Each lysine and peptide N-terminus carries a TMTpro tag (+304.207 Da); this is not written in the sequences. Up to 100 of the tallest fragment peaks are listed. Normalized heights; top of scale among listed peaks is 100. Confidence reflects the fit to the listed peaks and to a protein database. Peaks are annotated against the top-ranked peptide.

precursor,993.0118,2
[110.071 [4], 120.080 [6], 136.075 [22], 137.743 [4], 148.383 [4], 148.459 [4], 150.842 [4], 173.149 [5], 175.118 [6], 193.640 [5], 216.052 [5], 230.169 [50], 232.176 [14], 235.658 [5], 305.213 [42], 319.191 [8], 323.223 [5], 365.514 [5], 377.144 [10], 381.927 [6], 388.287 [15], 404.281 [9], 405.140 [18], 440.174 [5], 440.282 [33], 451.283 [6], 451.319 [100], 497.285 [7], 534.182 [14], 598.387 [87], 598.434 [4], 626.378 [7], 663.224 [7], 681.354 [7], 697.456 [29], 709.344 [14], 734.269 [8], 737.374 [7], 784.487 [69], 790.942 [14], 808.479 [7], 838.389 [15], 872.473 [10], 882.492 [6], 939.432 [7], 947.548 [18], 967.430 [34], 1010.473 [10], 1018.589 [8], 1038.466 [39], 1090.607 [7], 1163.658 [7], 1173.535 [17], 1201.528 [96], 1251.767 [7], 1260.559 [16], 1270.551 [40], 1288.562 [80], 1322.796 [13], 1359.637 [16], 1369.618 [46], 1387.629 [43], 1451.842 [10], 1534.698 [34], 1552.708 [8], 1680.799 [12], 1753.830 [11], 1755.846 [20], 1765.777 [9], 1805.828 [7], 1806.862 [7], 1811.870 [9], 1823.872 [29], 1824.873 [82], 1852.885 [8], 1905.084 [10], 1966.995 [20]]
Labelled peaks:
y1+	451.319
y2+	598.387
y3+	697.456
y4+	784.487
y5+	947.548
y6+	1018.589
b4+	709.344
b5+	838.389
b6+	967.430
b7+	1038.466
b8+	1201.528
b9+	1288.562
b10+	1387.629
b11+	1534.698
b9-H2O+	1270.551
b10-H2O+	1369.618
a4+	681.354
a6+	939.432
a7+	1010.473
a8+	1173.535
a9+	1260.559
a10+	1359.637
F immonium	120.080
Y immonium	136.075
tag ion	305.213
Top candidate: SN(-nh3)GYEEAYSVFK, probability 0.70
Neutral mass: 1984.009 Da

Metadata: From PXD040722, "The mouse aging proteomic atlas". The origin of the sample is Mus musculus. Recorded for this sample: strain: C57BL/6J; genotype: wild type; mixed in run: ages 6, 15, 24 and 30 months. Digestion was done with trypsin. Measured on Orbitrap Fusion Lumos.